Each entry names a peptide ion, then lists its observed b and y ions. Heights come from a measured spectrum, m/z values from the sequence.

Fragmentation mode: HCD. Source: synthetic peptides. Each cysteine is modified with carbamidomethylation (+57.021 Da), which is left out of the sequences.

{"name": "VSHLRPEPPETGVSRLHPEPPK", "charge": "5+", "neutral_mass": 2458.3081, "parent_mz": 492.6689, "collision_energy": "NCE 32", "peaks": [[147.11,21,"y1"],[187.11,9,"b2"],[244.17,27,"y2"],[284.16,46,"y5++"],[297.18,7,"b5++"],[341.22,100,"y3"],[410.23,16,"b7++"],[434.23,4,"b12+++"],[439.91,7,"y12+++"],[458.75,21,"b8++"],[467.25,4,"b13+++"],[470.26,5,"y4"],[515.28,6,"y14+++"],[547.63,11,"y15+++"],[548.29,10,"b15+++"],[567.31,8,"y5"],[571.80,9,"b10++"],[585.99,4,"b16+++"],[593.35,9,"b5"],[608.84,10,"y11++"],[631.67,12,"b17+++"],[650.84,12,"b12++"],[659.37,13,"y12++"],[707.04,6,"b19+++"],[723.89,5,"y13++"],[772.41,14,"y14++"],[819.45,14,"b7"],[821.94,3,"b15++"],[878.48,7,"b16++"]]}

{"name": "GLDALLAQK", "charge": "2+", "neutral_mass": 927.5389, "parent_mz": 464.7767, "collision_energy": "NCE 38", "peaks": [[147.11,100,"y1"],[171.11,15,"b2"],[230.15,7,"y4++"],[275.17,28,"y2"],[346.21,48,"y3"],[459.29,63,"y4"],[470.26,12,"b5"],[583.34,43,"b6"],[654.38,24,"b7"]]}

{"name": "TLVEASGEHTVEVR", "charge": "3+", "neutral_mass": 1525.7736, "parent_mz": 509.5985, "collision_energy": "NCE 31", "peaks": [[175.12,8,"y1"],[215.14,66,"b2"],[274.19,33,"y2"],[314.21,5,"b3"],[370.71,10,"y6++"],[403.23,9,"y3"],[435.23,1,"y7++"],[443.25,1,"b4"],[463.74,10,"y8++"],[502.30,9,"y4"],[507.25,32,"y9++"],[542.77,60,"y10++"],[603.35,23,"y5"],[607.29,69,"y11++"],[656.83,100,"y12++"],[713.37,2,"y13++"],[740.40,21,"y6"],[869.45,4,"y7"],[926.47,12,"y8"],[1013.50,12,"y9"],[1084.54,15,"y10"],[1213.58,2,"y11"]]}

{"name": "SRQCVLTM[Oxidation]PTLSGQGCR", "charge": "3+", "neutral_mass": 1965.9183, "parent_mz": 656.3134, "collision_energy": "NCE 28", "peaks": [[175.12,17,"y1"],[392.17,9,"y3"],[423.22,12,"b7++"],[488.24,37,"y9++"],[496.74,13,"b8++"],[532.23,10,"b4"],[577.25,31,"y5"],[595.79,5,"b10++"],[612.28,5,"y11++"],[631.30,26,"b5"],[664.28,88,"y6"],[744.38,35,"b6"],[777.37,51,"y7"],[845.43,21,"b7"],[878.41,21,"y8"],[975.47,100,"y9"],[992.47,58,"b8"]]}

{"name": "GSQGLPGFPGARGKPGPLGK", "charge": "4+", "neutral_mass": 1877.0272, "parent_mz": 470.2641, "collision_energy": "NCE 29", "peaks": [[145.06,3,"b2"],[147.11,3,"y1"],[204.13,2,"y2"],[273.12,2,"b3"],[284.68,1,"y6++"],[330.14,5,"b4"],[378.90,8,"y12+++"],[414.27,2,"y4"],[427.92,1,"y13+++"],[443.22,4,"b5"],[446.93,1,"y14+++"],[469.92,1,"b15+++"],[471.29,1,"y5"],[479.28,100,"y15+++"],[488.93,1,"b16+++"],[516.97,1,"y16+++"],[519.31,3,"y11++"],[567.84,50,"y12++"],[568.35,33,"y6"],[641.37,11,"y13++"],[669.89,41,"y14++"],[718.41,23,"y15++"],[753.46,1,"y8"],[1134.67,1,"y12"]]}

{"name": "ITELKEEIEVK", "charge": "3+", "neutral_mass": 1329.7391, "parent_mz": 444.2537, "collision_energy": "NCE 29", "peaks": [[147.11,22,"y1"],[215.14,16,"b2"],[246.18,35,"y2"],[344.18,6,"b3"],[357.71,1,"b6++"],[375.22,5,"y3"],[437.75,14,"y7++"],[488.31,7,"y4"],[494.29,28,"y8++"],[543.29,1,"b9++"],[558.81,15,"y9++"],[592.82,1,"b10++"],[609.33,100,"y10++"],[617.35,9,"y5"],[714.40,1,"b6"],[746.39,30,"y6"],[843.45,6,"b7"],[874.49,21,"y7"],[987.57,12,"y8"]]}

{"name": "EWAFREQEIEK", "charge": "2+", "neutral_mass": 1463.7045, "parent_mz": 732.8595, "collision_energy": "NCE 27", "peaks": [[147.11,85,"y1"],[276.16,82,"y2"],[316.13,18,"b2"],[387.17,9,"b3"],[389.24,47,"y3"],[474.22,3,"b7++"],[518.28,13,"y4"],[538.74,28,"b8++"],[539.78,6,"y8++"],[575.30,19,"y9++"],[595.29,8,"b9++"],[646.34,14,"y5"],[659.81,11,"b10++"],[668.34,76,"y10++"],[690.34,15,"b5"],[775.38,9,"y6"],[819.38,14,"b6"],[931.48,9,"y7"],[947.44,21,"b7"],[1076.48,100,"b8"],[1078.55,14,"y8"],[1149.59,31,"y9"],[1189.56,94,"b9"],[1318.61,89,"b10"]]}

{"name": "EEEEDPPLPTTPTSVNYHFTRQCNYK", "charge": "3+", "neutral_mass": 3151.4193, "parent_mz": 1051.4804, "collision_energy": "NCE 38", "peaks": [[147.11,11,"y1"],[259.09,100,"b2"],[310.18,13,"y2"],[388.14,22,"b3"],[424.22,12,"y3"],[517.18,9,"b4"],[584.25,14,"y4"],[627.30,6,"y9++"],[708.83,5,"y10++"],[712.31,12,"y5"],[765.85,7,"y11++"],[826.31,6,"b7"],[858.90,17,"y13++"],[868.41,18,"y6"],[909.42,11,"y14++"],[939.39,16,"b8"],[957.95,71,"y15++"],[969.46,42,"y7"],[1008.47,15,"y16++"],[1059.00,10,"y17++"],[1107.52,66,"y18++"],[1116.53,69,"y8"],[1212.59,7,"y20++"],[1253.58,58,"y9"],[1261.12,23,"y21++"],[1416.65,28,"y10"],[1530.69,38,"y11"],[1629.76,11,"y12"],[1716.79,13,"y13"],[1914.89,21,"y15"]]}

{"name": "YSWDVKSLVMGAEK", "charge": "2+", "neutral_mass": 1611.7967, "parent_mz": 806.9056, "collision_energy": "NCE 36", "peaks": [[147.11,69,"y1"],[251.10,57,"b2"],[276.16,38,"y2"],[347.19,25,"y3"],[404.21,81,"y4"],[531.30,6,"y10++"],[535.25,90,"y5"],[552.21,63,"b4"],[634.32,46,"y6"],[725.37,6,"y13++"],[747.41,29,"y7"],[834.44,100,"y8"],[866.40,10,"b7"],[962.53,84,"y9"],[1061.60,20,"y10"],[1176.63,30,"y11"]]}